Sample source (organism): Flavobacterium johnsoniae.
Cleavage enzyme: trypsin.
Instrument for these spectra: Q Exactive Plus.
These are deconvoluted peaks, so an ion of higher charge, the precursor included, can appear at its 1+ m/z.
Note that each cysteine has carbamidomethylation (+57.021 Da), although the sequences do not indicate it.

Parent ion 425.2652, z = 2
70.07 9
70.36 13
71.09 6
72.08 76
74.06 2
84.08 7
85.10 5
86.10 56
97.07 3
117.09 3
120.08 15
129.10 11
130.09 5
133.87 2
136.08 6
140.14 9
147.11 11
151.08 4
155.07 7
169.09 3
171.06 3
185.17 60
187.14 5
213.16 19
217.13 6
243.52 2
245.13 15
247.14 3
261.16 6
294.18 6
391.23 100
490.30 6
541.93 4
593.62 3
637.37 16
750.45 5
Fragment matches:
147.11  y1+ +K
294.18  y2+ +F
391.23  y3+ +P
490.30  y4+ +V
637.37  y5+ +F
750.45  y6+ +L
213.16  b2+ +VL
129.10  y1-H2O+
130.09  y1-NH3+
185.17  a2+
217.13  PF-CO internal
245.13  PF internal
247.14  FV internal
261.16  LF internal
70.07  immonium P
72.08  immonium V
84.08  immonium K-NH3
86.10  immonium L/I
120.08  immonium F
Peptide: VLFVPFK (confidence 0.99)
PTMs: none; Formula: C45H68N8O8; Calculated mass: 848.5160 Da; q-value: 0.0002; Order not fixed by the main ion series: none